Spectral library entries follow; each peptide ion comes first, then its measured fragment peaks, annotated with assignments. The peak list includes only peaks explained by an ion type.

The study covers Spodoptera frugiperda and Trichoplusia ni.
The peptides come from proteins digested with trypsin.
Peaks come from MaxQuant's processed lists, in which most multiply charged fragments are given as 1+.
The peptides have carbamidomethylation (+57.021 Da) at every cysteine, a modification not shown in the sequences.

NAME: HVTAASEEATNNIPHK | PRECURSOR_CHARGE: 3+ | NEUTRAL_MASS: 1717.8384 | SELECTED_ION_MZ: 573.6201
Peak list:
896.4055, 72 = b(9)
894.4808, 70 = y(8)
825.3705, 215 = b(8)
823.4410, 161 = y(7)
807.3594, 67 = b(8)-H2O
722.3943, 119 = y(6)
696.3302, 239 = b(7)
678.3197, 224 = b(7)-H2O
608.3472, 83 = y(5)
567.2893, 141 = b(6)
549.2779, 277 = b(6)-H2O
494.3098, 53 = y(4)
480.2570, 301 = b(5)
409.2192, 131 = b(4)
391.2076, 54 = b(4)-H2O
381.2241, 999 = y(3)
363.2132, 195 = y(3)-H2O
338.1827, 79 = b(3)
284.1717, 224 = y(2)
266.1608, 123 = y(2)-H2O
237.1344, 517 = b(2)
235.1187, 606 = internal PH
229.0933, 62 = internal NN
228.1340, 80 = internal NI
217.0817, 252 = internal SE
216.0977, 94 = internal TN
209.1395, 473 = a(2)
207.1240, 101 = internal PH-CO
199.0712, 218 = internal SE-H2O
198.0872, 62 = internal TN-H2O
189.0868, 162 = internal SE-CO
173.0920, 144 = internal TA
159.0763, 60 = internal AS
155.0814, 60 = internal TA-H2O
147.1126, 223 = y(1)
145.0970, 79 = internal TA-CO
130.0862, 158 = y(1)-NH3
129.1023, 280 = y(1)-H2O
110.0715, 615 = immonium H
Chance of being right: 99%

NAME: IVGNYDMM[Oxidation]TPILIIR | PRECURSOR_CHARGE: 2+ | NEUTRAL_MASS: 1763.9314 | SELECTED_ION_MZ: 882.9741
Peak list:
1488.7935, 213 = y(13)-CH4SO
1381.7220, 71 = y(11)
1317.7179, 174 = y(11)-CH4SO
1218.6599, 382 = y(10)
1154.6622, 581 = y(10)-CH4SO
1103.6362, 225 = y(9)
1039.6343, 495 = y(9)-CH4SO
972.5888, 291 = y(8)
908.5919, 367 = y(8)-CH4SO
825.5557, 301 = y(7)
724.5079, 847 = y(6)
514.3736, 154 = y(4)
450.1614, 78 = internal GNYD
401.2871, 262 = y(3)
384.2224, 83 = b(4)
335.1332, 115 = internal GNY
324.2282, 72 = internal PIL
288.2029, 322 = y(2)
271.1403, 145 = internal VGN
270.1790, 132 = b(3)
213.1597, 441 = b(2)
211.1440, 87 = internal PI
185.1649, 999 = a(2)
175.1191, 512 = y(1)
172.0717, 226 = internal GN
136.0758, 446 = immonium Y
Chance of being right: 98%

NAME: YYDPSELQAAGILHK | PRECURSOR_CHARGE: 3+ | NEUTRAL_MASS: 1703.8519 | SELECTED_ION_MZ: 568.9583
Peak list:
1263.7102, 32 = y(12)
950.5800, 45 = y(9)
837.4948, 36 = y(8)
820.4705, 63 = y(8)-NH3
709.4370, 109 = y(7)
638.3995, 79 = y(6)
442.1601, 31 = b(3)
429.1624, 30 = internal DPSE
427.2187, 35 = internal PSEL
397.2556, 65 = y(3)
327.1347, 29 = b(2)
314.1348, 83 = internal PSE
299.1396, 242 = a(2)
296.1241, 57 = internal PSE-H2O
284.1717, 128 = y(2)
266.1615, 86 = y(2)-H2O
251.1504, 51 = internal LH
242.1501, 36 = internal LQ
217.0819, 40 = internal SE
213.0870, 80 = internal DP
185.0921, 92 = internal PS
167.0815, 31 = internal PS-H2O
147.1128, 162 = y(1)
136.0758, 999 = immonium Y
130.0865, 104 = y(1)-NH3
129.1025, 114 = y(1)-H2O
110.0716, 154 = immonium H
Chance of being right: 99%